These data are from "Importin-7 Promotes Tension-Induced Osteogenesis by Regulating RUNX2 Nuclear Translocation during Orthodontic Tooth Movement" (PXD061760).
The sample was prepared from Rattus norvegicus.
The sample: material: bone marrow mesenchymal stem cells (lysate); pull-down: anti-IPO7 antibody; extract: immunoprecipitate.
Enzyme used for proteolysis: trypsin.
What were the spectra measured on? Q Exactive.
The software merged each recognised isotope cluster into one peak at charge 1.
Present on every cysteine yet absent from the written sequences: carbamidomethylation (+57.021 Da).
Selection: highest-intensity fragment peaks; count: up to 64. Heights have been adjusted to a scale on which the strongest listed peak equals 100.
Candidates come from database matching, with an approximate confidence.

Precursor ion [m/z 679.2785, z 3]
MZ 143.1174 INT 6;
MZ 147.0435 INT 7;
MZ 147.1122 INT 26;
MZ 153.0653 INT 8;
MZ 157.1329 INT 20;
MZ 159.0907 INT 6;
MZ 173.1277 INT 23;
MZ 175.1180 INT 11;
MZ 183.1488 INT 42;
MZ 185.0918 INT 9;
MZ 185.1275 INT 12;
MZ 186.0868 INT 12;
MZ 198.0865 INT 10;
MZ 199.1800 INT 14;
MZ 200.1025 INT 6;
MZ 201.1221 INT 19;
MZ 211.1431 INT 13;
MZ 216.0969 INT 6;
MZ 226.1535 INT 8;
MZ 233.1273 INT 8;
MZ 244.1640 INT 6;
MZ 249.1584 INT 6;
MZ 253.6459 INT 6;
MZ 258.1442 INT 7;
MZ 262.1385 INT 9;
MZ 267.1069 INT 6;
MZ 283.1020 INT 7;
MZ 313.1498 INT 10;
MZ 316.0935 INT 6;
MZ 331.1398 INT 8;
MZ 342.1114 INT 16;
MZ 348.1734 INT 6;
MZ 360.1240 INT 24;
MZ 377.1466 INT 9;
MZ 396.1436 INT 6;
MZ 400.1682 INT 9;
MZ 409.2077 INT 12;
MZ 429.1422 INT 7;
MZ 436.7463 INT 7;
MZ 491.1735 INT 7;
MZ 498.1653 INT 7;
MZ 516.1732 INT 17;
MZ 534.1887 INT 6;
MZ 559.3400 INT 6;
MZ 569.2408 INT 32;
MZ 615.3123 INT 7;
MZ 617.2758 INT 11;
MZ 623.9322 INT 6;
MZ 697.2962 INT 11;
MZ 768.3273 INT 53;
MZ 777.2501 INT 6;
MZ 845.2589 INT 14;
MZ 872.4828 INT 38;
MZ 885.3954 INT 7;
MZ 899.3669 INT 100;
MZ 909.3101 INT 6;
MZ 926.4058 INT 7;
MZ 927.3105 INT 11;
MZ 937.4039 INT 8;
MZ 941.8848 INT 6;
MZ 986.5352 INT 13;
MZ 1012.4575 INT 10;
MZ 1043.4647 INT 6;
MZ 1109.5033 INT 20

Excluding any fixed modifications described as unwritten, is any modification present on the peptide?
Yes, this peptide carries oxidation on M3.

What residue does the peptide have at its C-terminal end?
Lysine [K].

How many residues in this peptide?
17 amino acid residues.

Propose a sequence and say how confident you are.
ETM(ox)CSSTNPIMAQCFDK
Match probability: 99%

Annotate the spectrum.
147.1122 [y1] | 262.1385 [y2] | 409.2077 [y3] | 569.2408 [y4] | 697.2962 [y5] | 768.3273 [y6] | 899.3669 [y7] | 1012.4575 [y8] | 1109.5033 [y9] | 927.3105 [b8] | 360.1240 [b3-H2O] | 909.3101 [b8-H2O] | 313.1498 [internal TNP] | 331.1398 [internal MAQ] | 491.1735 [internal MAQC]

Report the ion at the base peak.
m/z 899.3669 is identified as y7, representing the last 7 residues (MAQCFDK), charge 1+.

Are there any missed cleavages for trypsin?
No missed cleavages.